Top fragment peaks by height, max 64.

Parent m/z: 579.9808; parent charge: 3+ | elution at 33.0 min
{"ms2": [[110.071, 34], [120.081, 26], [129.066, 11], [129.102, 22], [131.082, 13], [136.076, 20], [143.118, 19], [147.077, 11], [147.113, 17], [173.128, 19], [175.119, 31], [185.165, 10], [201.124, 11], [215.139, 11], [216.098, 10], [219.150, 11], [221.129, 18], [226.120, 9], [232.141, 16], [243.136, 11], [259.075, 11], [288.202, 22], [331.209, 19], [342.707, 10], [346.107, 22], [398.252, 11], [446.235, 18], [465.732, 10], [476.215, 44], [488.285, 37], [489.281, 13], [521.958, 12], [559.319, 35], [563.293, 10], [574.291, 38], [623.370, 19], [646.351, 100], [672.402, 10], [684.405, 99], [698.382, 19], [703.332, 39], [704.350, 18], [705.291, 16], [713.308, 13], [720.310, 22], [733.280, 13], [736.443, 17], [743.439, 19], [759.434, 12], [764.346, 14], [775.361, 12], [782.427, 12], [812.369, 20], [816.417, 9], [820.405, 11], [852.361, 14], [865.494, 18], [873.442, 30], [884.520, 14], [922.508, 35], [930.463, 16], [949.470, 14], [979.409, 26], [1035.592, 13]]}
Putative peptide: GALRPQLEGLEQDVGR - secure, 99%
PTMs: none | Theoretical neutral mass: 1736.9169 Da | Error: +2.1 ppm | Cleavages seen: 12 of 15 | Neutral mass: 1736.921 Da | Order not fixed by the main ion series: G1-A2, L3-R4, P5-Q6
Peak identities:
ion	m/z
b2	129.066
y1	175.119
y2	232.141
y3	331.209
b4	398.252
y4	446.235
y5	574.291
b6	623.370
y6	703.332
b7	736.443
y7	816.417
b8	865.494
y8	873.442
b9	922.508
b10	1035.592

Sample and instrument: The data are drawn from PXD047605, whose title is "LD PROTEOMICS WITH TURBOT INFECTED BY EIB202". Species: Scophthalmus maximus. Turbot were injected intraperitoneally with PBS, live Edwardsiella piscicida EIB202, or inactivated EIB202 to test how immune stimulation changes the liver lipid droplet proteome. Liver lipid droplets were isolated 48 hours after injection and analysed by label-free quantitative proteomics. The sample: material: liver lipid droplets; time: 48 hours post-injection; treatment: PBS injection (control). Digestion was done with trypsin. Run on Q Exactive HF, fragmented with HCD.